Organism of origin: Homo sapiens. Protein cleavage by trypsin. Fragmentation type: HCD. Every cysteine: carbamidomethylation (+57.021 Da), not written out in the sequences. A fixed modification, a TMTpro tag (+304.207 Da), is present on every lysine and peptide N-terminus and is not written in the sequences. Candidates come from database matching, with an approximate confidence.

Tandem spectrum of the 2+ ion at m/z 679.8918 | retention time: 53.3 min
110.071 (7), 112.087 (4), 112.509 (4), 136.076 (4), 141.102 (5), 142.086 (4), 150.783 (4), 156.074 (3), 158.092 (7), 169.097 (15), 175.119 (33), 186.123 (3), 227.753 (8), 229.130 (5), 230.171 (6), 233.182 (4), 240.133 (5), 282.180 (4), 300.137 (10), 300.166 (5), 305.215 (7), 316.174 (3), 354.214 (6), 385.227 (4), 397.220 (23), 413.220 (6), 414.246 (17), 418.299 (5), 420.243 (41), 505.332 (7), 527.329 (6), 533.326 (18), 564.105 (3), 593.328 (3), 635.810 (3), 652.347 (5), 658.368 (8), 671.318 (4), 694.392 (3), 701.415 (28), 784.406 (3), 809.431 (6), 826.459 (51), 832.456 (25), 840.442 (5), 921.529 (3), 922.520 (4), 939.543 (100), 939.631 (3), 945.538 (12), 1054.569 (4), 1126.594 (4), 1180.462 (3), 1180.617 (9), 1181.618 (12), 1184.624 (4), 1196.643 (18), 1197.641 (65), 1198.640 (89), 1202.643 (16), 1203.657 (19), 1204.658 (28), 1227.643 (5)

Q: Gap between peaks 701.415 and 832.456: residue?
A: Gap of 131.041 observed, consistent with residue mass 131.040 for methionine (M).

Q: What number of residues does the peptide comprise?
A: The peptide is 10 residues long.

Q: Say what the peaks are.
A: 175.119 is y1 +R, 414.246 is y4 +PAA, 527.329 is y5 +L, 658.368 is y6 +M, 826.459 is y8 +PA, 939.543 is y9 +I, 420.243 is b1 +D, 533.326 is b2 +I, 701.415 is b4 +PA, 832.456 is b5 +M, 945.538 is b6 +L, 158.092 is y1-NH3, 229.130 is y2-NH3, 300.166 is y3-NH3, 397.220 is y4-NH3, 809.431 is y8-NH3, 922.520 is y9-NH3, 505.332 is a2, 141.102 is internal PA-CO, 169.097 is internal PA, 240.133 is internal PAA, 282.180 is internal IPA, 300.137 is internal PAM, 413.220 is internal IPAM, 112.087 is imm R-NH3, 305.215 is intact tag

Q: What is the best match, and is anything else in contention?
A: DIPAMLPAAR
Est. probability: 99%

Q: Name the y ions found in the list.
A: y1, y4, y5, y6, y8 and y9.